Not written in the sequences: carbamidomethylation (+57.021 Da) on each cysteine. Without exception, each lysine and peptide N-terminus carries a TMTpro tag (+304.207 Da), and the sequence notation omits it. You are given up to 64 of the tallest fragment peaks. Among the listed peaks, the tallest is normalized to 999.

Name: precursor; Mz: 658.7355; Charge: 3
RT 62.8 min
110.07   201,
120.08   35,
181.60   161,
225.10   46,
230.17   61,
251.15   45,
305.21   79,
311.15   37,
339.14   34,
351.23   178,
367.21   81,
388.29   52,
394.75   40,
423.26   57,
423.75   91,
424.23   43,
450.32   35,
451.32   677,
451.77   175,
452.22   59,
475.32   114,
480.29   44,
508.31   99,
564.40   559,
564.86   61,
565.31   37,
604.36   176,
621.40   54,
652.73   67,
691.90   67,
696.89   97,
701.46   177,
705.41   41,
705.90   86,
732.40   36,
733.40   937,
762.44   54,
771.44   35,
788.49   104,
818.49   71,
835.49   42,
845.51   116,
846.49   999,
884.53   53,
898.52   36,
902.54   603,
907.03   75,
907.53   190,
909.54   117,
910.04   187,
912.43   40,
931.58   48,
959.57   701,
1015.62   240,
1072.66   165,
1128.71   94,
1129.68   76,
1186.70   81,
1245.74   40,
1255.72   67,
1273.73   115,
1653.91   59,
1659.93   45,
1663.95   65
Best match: GLEELLIGGSHLK
Conf.: almost certain, 99%
Mods: only the fixed ones | Elemental formula: C77[13C]14H154N18[15N]4O25 | Monoisotopic mass: 1973.1807 Da | Mass error: +2.0 ppm | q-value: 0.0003 | Protein: Collagen alpha-1(VI) chain (Col6a1, Q04857) | Residues: 135-147 | Protein's organism: Mus musculus | Observed mass: 1973.185 Da
Fragment matches: y1 451.32, y2 564.40, y3 701.46, y3²⁺ 351.23, y4 788.49, y4²⁺ 394.75, y5 845.51, y5²⁺ 423.26, y6 902.54, y6²⁺ 451.77, y7 1015.62, y7²⁺ 508.31, y8 1128.71, y8²⁺ 564.86, y9²⁺ 621.40, b2 475.32, b3 604.36, b4 733.40, b5 846.49, b6 959.57, b7 1072.66, b8 1129.68, b9 1186.70, b10 1273.73, b11²⁺ 705.90, b12²⁺ 762.44, y6-H2O 884.53, b10-H2O 1255.72, b11-H2O²⁺ 696.89, a4 705.41, a5 818.49, a6 931.58, a10 1245.74, parent-H2O³⁺ 652.73, int. SH 225.10, int. HL 251.15, int. GGSH 339.14, imm(H) 110.07, intact tag 305.21

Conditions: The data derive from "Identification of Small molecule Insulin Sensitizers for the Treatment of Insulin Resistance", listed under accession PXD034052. Organism: Mus musculus. Sample details: multiplex: pooled TMTpro-16plex channels of mixed experimental conditions. Digestion of the proteins employed trypsin. These are HCD spectra acquired on Orbitrap Eclipse.